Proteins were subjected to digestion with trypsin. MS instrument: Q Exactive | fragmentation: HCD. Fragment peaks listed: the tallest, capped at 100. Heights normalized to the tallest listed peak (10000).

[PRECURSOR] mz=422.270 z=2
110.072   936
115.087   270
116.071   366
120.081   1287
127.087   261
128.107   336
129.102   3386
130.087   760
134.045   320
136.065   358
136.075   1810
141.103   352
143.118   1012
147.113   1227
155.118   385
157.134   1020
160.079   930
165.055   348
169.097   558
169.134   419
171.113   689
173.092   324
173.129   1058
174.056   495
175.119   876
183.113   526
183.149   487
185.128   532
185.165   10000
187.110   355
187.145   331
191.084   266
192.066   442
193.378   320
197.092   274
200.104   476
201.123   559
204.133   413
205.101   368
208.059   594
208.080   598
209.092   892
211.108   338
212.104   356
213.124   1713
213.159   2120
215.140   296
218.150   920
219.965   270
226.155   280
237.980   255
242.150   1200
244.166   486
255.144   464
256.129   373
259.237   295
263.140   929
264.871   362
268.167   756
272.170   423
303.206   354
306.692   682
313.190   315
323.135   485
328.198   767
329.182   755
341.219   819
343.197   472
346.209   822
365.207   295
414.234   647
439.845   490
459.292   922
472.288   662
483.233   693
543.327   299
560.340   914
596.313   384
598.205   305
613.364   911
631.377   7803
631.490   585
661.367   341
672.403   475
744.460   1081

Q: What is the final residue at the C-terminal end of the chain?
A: Lysine, written K.

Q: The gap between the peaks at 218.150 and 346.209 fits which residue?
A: Spacing 128.059 -> glutamine (Q), residue mass 128.059.

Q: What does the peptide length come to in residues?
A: It has 8 residues.

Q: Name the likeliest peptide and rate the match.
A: VIATLQAK
Certainty: 99%

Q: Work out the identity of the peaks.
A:
y1-H2O: 129.10
y1-NH3: 130.09
y1: 147.11
IA-CO internal: 157.13
AT internal: 173.09
IA internal: 185.13
a2: 185.17
TL-CO internal: 187.15
QA internal: 200.10
y2-NH3: 201.12
b2: 213.16
TL internal: 215.14
y2: 218.15
LQ internal: 242.15
y3-H2O: 328.20
y3-NH3: 329.18
TLQ internal: 343.20
y3: 346.21
ATLQ internal: 414.23
y4: 459.29
y5: 560.34
y6-H2O: 613.36
y6: 631.38
y7: 744.46

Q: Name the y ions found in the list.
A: y1, y2, y3, y4, y5, y6 and y7.

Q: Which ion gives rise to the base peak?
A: m/z 185.165 represents a2, namely the first 2 residues (VI), charge 1+, minus CO.

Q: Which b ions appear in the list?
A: b2.